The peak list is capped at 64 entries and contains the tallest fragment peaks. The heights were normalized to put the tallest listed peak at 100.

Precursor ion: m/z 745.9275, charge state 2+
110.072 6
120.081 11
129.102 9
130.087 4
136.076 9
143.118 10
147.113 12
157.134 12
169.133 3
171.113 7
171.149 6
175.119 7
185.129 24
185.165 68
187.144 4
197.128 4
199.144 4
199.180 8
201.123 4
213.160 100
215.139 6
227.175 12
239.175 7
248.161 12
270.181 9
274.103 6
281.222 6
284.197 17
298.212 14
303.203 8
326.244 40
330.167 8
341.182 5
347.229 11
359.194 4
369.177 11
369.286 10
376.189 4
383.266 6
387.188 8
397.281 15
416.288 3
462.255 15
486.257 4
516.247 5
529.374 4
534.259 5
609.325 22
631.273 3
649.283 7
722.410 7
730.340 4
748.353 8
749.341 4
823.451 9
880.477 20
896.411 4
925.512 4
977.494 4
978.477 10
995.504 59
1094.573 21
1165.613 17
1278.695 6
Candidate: VLLAVN[Deamidated]GTIFDVTK
How sure: high, 99%
Chemical formula: C69H115N15O21; Monoisotopic mass: 1489.8392 Da; Explained intensity: 80%; Backbone bonds with an ion: 12 of 13; Observed mass: 1489.840 Da
Fragment annotation: {"Imm-F": 120.081, "y1-H2O": 129.102, "y1-NH3": 130.087, "internal AV-CO": 143.118, "y1": 147.113, "internal LA-CO": 157.134, "internal AV": 171.113, "internal LA": 185.129, "a2": 185.165, "internal TI-CO": 187.144, "internal TI-H2O": 197.128, "internal LL-CO": 199.180, "internal VT": 201.123, "b2": 213.160, "internal TI": 215.139, "internal LL": 227.175, "y2": 248.161, "internal N[Deamidated]GT": 274.103, "internal LAV": 284.197, "internal LLA": 298.212, "b3": 326.244, "y3": 347.229, "a4": 369.286, "internal IFD": 376.189, "internal N[Deamidated]GTI": 387.188, "b4": 397.281, "y4": 462.255, "y5": 609.325, "y6": 722.410, "y7": 823.451, "y8": 880.477, "y9-H2O": 977.494, "y9-NH3": 978.477, "y9": 995.504, "y10": 1094.573, "y11": 1165.613, "y12": 1278.695}

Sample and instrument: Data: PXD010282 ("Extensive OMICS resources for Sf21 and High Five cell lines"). Organisms in this study: Spodoptera frugiperda and Trichoplusia ni. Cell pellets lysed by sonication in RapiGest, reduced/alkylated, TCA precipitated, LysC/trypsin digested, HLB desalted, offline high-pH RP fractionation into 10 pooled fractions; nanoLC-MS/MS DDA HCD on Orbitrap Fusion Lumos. Sample details: strain: Sf21; material: cells; extract: tryptic peptides, high pH reversed-phase prefractionated; method: MaxQuant Andromeda peak list, HCD FTMS. Protease for the digest: trypsin. Fragment peaks have been charge-reduced to 1+ wherever their charge could be determined.